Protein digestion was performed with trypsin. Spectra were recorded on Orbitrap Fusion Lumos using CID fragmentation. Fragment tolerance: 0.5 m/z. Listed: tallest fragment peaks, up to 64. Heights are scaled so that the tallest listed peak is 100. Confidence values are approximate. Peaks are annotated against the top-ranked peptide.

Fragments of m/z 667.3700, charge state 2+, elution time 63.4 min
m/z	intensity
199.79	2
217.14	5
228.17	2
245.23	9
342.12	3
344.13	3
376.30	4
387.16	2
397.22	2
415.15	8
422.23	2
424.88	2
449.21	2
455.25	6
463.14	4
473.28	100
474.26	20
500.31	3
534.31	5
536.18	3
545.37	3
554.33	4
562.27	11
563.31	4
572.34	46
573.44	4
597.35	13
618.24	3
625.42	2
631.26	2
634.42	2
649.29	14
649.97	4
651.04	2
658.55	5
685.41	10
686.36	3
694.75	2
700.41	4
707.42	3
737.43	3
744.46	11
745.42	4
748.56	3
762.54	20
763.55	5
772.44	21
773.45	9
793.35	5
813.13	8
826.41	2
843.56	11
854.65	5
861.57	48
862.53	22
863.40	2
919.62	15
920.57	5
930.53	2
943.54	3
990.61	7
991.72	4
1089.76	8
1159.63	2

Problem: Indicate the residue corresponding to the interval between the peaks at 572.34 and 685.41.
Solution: Here the gap is 113.07, a match for leucine or isoleucine (L/I) with its residue mass of 113.08.

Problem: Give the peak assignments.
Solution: 376.30: y4; 473.28: y5; 572.34: y6; 685.41: y7; 772.44: y8; 919.62: y9; 990.61: y10; 1089.76: y11; 245.23: b2; 344.13: b3; 415.15: b4; 562.27: b5; 649.29: b6; 762.54: b7; 861.57: b8; 1159.63: b12; 455.25: y5-H2O; 554.33: y6-H2O; 397.22: b4-H2O; 631.26: b6-H2O; 744.46: b7-H2O; 843.56: b8-H2O; 217.14: a2; 534.31: a5; 930.53: a9; 658.55: precursor-H2O++; 474.26: y5 13C; 563.31: b5 13C; 573.44: y6 13C; 686.36: y7 13C; 745.42: b7-H2O 13C; 763.55: b7 13C; 773.45: y8 13C; 862.53: b8 13C; 920.57: y9 13C; 991.72: y10 13C

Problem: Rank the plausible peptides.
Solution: MIVAFSLVPSGGR (99%)

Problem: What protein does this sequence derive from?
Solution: Thiamine-binding protein domain-containing protein (H641_03837, U1FD88), residues 1 to 13.

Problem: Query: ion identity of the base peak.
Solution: m/z 473.28 corresponds to y5, i.e. the last 5 residues (PSGGR), charge 1+.

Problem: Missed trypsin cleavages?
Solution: Count: 0.

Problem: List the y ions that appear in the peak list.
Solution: y4, y5, y6, y7, y8, y9, y10 and y11.